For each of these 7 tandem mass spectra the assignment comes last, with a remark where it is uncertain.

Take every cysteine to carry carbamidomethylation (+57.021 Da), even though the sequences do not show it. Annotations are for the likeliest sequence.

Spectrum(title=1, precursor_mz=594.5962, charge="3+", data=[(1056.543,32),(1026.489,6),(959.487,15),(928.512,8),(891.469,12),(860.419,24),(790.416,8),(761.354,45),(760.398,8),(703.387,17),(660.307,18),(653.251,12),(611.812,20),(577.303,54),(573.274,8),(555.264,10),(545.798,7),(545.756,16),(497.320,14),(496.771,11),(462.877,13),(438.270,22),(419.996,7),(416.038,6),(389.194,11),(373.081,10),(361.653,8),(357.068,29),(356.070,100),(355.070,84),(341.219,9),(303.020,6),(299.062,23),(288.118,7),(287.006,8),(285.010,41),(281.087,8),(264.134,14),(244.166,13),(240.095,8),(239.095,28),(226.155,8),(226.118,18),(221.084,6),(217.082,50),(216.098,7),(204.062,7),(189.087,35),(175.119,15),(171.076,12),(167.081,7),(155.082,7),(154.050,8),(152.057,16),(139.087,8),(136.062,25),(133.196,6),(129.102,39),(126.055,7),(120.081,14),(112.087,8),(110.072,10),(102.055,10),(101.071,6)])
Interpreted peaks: 102.055 (immonium E), 110.072 (immonium H), 112.087 (immonium R-NH3), 175.119 (y1), 189.087 (a2), 217.082 (b2), 288.118 (b3), 555.264 (y5-H2O), 573.274 (y5), 577.303 (y11^2), 611.812 (y12-H3PO4^2), 660.307 (y6), 761.354 (y7), 860.419 (y8), 959.487 (y9), 1056.543 (y10)
Proposed peptides:
1. SEASSS(ph)PPVVTSSSHSR [probable]
Modifications: phosphorylation on S6
Explained intensity: 32%
Observed mass: 1780.767 Da

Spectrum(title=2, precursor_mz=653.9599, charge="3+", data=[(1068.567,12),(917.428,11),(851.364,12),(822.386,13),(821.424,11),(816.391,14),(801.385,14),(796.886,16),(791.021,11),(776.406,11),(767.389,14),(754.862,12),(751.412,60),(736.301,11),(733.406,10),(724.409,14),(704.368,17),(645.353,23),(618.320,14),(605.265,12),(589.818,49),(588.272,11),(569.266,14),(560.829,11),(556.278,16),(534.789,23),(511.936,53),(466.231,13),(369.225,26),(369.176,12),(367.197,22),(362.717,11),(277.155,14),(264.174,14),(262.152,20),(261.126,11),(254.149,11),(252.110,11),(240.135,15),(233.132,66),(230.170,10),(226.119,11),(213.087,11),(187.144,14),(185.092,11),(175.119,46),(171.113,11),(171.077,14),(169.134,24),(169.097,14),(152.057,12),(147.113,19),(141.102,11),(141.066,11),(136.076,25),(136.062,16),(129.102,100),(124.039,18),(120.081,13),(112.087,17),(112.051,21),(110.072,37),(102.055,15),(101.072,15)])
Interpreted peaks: -
Proposed peptides: unknown
Observed mass: 1958.858 Da

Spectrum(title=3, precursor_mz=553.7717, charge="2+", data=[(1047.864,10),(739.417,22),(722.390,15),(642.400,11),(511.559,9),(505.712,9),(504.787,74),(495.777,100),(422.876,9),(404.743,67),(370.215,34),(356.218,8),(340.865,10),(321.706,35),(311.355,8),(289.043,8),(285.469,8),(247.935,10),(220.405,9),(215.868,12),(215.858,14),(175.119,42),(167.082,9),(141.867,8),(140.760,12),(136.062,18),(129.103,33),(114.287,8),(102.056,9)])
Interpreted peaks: 102.056 (a1), 175.119 (y1), 321.706 (y5^2), 356.218 (y6-H3PO4^2), 404.743 (y7-H3PO4^2), 504.787 (p-H3PO4^2), 642.400 (y5)
Proposed peptides:
1. EAPS(ph)PTLRR [secure]
Modifications: phosphorylation on S4
Explained intensity: 40%
Observed mass: 1105.529 Da

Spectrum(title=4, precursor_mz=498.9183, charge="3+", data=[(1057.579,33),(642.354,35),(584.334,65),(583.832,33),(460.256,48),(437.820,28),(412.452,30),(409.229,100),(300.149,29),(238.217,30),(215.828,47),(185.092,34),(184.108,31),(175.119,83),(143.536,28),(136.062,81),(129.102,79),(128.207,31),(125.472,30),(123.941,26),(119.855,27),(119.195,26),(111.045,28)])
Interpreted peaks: -
Proposed peptides: unidentified
Observed mass: 1493.733 Da

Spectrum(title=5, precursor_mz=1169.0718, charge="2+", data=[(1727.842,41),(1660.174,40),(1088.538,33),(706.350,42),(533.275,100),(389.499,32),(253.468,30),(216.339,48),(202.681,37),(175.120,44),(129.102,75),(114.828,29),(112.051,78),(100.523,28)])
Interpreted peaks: -
Proposed peptides: unknown
Observed mass: 2336.129 Da

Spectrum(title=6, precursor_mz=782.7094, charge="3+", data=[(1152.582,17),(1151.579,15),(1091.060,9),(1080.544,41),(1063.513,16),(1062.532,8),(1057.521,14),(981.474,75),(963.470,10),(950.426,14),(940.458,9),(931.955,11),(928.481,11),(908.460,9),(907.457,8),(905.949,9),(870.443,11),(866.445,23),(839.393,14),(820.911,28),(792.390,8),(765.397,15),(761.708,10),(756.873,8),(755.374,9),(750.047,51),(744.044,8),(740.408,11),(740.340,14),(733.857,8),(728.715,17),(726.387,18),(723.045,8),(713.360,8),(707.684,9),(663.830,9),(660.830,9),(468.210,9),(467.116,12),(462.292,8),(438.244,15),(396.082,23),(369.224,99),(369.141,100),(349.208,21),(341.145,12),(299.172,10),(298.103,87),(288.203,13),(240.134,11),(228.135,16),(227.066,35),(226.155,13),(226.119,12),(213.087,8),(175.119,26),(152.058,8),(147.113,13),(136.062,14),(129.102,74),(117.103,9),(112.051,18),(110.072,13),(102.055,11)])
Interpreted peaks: -
Proposed peptides: not identified
Observed mass: 2345.106 Da

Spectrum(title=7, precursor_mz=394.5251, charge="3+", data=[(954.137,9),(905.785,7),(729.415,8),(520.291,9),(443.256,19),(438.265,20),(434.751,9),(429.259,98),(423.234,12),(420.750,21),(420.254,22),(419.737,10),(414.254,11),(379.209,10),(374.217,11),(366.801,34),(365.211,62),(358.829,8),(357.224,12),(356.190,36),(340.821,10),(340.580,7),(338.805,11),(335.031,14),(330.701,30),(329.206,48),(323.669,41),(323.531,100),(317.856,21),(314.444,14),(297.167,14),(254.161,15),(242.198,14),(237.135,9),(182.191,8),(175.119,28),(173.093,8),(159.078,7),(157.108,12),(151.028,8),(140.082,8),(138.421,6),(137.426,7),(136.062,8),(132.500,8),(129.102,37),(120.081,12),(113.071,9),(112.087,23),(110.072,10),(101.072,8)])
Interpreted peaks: -
Proposed peptides: no reliable match
Observed mass: 1180.553 Da

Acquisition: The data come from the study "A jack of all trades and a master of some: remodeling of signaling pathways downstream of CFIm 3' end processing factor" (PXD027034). Source species: Homo sapiens. The data come from Q Exactive HF.